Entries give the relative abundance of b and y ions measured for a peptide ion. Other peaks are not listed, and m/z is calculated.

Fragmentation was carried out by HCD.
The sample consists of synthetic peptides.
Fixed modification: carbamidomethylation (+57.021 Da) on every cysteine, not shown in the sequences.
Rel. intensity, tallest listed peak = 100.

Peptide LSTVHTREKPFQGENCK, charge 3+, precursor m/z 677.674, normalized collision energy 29
815.891  100 = y(13) 2+
526.796  73 = b(9) 2+
979.430  68 = y(8)
915.949  62 = y(15) 2+
747.362  59 = y(12) 2+
865.426  43 = y(14) 2+
490.219  41 = y(8) 2+
1052.585  37 = b(9)
607.250  36 = y(5)
882.377  35 = y(7)
307.143  33 = y(2)
862.939  32 = b(15) 2+
201.123  26 = b(2)
712.886  26 = b(12) 2+
942.955  24 = b(16) 2+
735.309  23 = y(6)
147.113  21 = y(1)

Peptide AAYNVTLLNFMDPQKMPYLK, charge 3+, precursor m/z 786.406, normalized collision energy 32
919.981  100 = y(15) 2+
520.313  94 = y(4)
1004.560  90 = y(8)
812.915  54 = y(13) 2+
869.457  40 = y(14) 2+
756.373  36 = y(12) 2+
420.188  30 = b(4)
969.515  30 = y(16) 2+
519.256  28 = b(5)
502.784  27 = y(8) 2+
651.353  26 = y(5)
1026.536  26 = y(17) 2+
260.197  26 = y(2)
147.113  25 = y(1)
1119.587  25 = y(9)
143.081  24 = b(2)
306.145  24 = b(3)
1250.627  20 = y(10)
699.351  15 = y(11) 2+
1511.739  14 = y(12)
1397.696  13 = y(11)
779.448  10 = y(6)
1108.068  9 = y(18) 2+
423.260  7 = y(3)
1624.823  5 = y(13)
733.388  5 = b(7)
625.817  4 = y(10) 2+
960.515  4 = b(9)
560.297  4 = y(9) 2+
620.304  4 = b(6)
907.507  2 = y(7)

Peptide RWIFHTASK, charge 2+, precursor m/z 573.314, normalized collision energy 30
147.113  100 = y(1)
234.145  53 = y(2)
740.399  38 = b(5)
999.516  34 = b(8)
500.262  31 = b(8) 2+
421.227  31 = b(6) 2+
912.484  30 = b(7)
543.289  29 = y(5)
370.703  23 = b(5) 2+
305.182  17 = y(3)
841.447  12 = b(6)
406.230  11 = y(4)
603.340  10 = b(4)
456.746  10 = b(7) 2+

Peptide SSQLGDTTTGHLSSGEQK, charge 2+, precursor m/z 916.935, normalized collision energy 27
1417.655  100 = y(14)
765.873  83 = y(15) 2+
635.299  54 = y(6)
1245.607  53 = y(12)
303.130  53 = b(3)
942.464  52 = y(9)
1043.512  46 = y(10)
1144.559  42 = y(11)
748.384  39 = y(7)
1198.570  36 = b(12)
709.331  32 = y(14) 2+
1530.740  32 = y(15)
1360.634  31 = y(13)
829.903  30 = y(16) 2+
275.171  30 = y(2)
416.214  28 = b(4)
548.267  26 = y(5)
1558.698  25 = b(16)
1085.486  24 = b(11)
885.442  22 = y(8)
873.419  22 = y(17) 2+
588.262  19 = b(6)
1285.602  17 = b(13)
461.235  15 = y(4)
689.310  13 = b(7)
623.307  9 = y(12) 2+
147.113  8 = y(1)
473.235  8 = b(5)
1686.757  8 = b(17)
790.358  7 = b(8)
843.882  7 = b(17) 2+
1372.634  6 = b(14)
680.821  5 = y(13) 2+
404.214  5 = y(3)
891.405  5 = b(9)
779.853  4 = b(16) 2+
175.071  4 = b(2)
572.783  4 = y(11) 2+
1429.655  4 = b(15)

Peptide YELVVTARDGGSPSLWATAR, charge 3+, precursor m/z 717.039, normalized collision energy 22
716.857  100 = b(14) 2+
822.926  15 = y(16) 2+
929.003  13 = y(18) 2+
872.460  10 = y(17) 2+
293.113  9 = b(2)
773.392  9 = y(15) 2+
773.399  9 = b(15) 2+
406.197  5 = b(3)
505.266  4 = b(4)
451.248  3 = y(8) 2+
604.320  3 = y(5)
604.334  3 = b(5)
901.489  2 = y(8)
722.868  2 = y(14) 2+
175.119  2 = y(1)
993.524  2 = y(19) 2+
1248.622  1 = b(12)
673.341  1 = b(13) 2+
418.241  1 = y(4)

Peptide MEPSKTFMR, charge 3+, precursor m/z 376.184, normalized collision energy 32
769.403  100 = y(6)
554.276  97 = y(4)
453.228  44 = y(3)
175.119  42 = y(1)
682.370  42 = y(5)
433.731  24 = y(7) 2+
306.159  22 = y(2)
261.090  17 = b(2)
385.205  10 = y(6) 2+
341.689  7 = y(5) 2+
866.455  1 = y(7)
227.118  1 = y(3) 2+

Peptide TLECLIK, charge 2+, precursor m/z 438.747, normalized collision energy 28
662.354  100 = y(5)
215.139  30 = b(2)
147.113  28 = y(1)
775.438  13 = y(6)
533.312  11 = y(4)
260.197  10 = y(2)
388.223  4 = y(6) 2+

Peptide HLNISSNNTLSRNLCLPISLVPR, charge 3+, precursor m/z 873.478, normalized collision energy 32
251.150  100 = b(2)
1071.078  29 = y(19) 2+
781.493  24 = y(7)
365.193  19 = b(3)
1127.620  15 = y(20) 2+
478.277  13 = b(4)
1027.562  12 = y(18) 2+
272.172  10 = y(2)
175.119  8 = y(1)
919.471  7 = b(16) 2+
870.003  7 = y(15) 2+
1054.608  6 = y(9)
894.577  5 = y(8)
782.913  5 = b(14) 2+
571.356  4 = y(5)

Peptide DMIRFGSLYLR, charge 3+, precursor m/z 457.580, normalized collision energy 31
562.832  100 = y(9) 2+
451.266  27 = y(3)
506.290  18 = y(8) 2+
288.203  9 = y(2)
175.119  9 = y(1)
564.350  6 = y(4)
247.075  5 = b(2)
628.353  5 = y(10) 2+
807.382  5 = b(7)
855.472  3 = y(7)
651.382  3 = y(5)
708.404  2 = y(6)
516.260  2 = b(4)
720.350  2 = b(6)
226.137  2 = y(3) 2+
920.466  1 = b(8)
282.679  1 = y(4) 2+
258.634  1 = b(4) 2+
360.679  1 = b(6) 2+
663.328  1 = b(5)
404.195  1 = b(7) 2+
360.159  1 = b(3)
326.195  1 = y(5) 2+
332.168  1 = b(5) 2+

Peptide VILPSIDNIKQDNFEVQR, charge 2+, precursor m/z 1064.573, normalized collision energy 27
901.955  100 = y(15) 2+
213.160  77 = b(2)
958.497  35 = y(16) 2+
1163.580  31 = y(9)
1035.485  27 = y(8)
1505.734  22 = y(12)
326.244  21 = b(3)
402.246  19 = y(3)
1390.707  17 = y(11)
175.119  16 = y(1)
792.400  14 = y(6)
852.483  14 = b(8)
965.567  13 = b(9)
1802.903  13 = y(15)
907.427  12 = y(7)
303.178  10 = y(2)
678.357  6 = y(5)

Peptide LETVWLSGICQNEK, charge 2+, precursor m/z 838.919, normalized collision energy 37
243.134  100 = b(2)
935.425  69 = y(8)
678.288  63 = y(5)
344.182  55 = b(3)
1048.509  33 = y(9)
848.393  31 = y(7)
390.198  30 = y(3)
1234.589  25 = y(10)
518.257  15 = y(4)
147.113  10 = y(1)
791.372  9 = y(6)
629.329  7 = b(5)
276.155  7 = y(2)
443.250  4 = b(4)
742.413  3 = b(6)
1333.657  1 = y(11)

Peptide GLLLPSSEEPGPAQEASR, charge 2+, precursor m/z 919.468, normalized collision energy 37
912.453  100 = y(9)
1441.655  76 = y(14)
284.197  60 = b(3)
171.113  29 = b(2)
1041.496  15 = y(10)
1344.603  11 = y(13)
1257.571  9 = y(12)
815.401  9 = y(8)
758.379  9 = y(7)
333.188  9 = y(3)
456.730  7 = y(9) 2+
1170.539  6 = y(11)
462.231  4 = y(4)
175.119  3 = y(1)
590.289  3 = y(5)
721.331  3 = y(14) 2+
262.151  2 = y(2)
1554.740  2 = y(15)
397.281  1 = b(4)
661.326  1 = y(6)
834.415  1 = y(16) 2+
1667.823  1 = y(16)
777.873  1 = y(15) 2+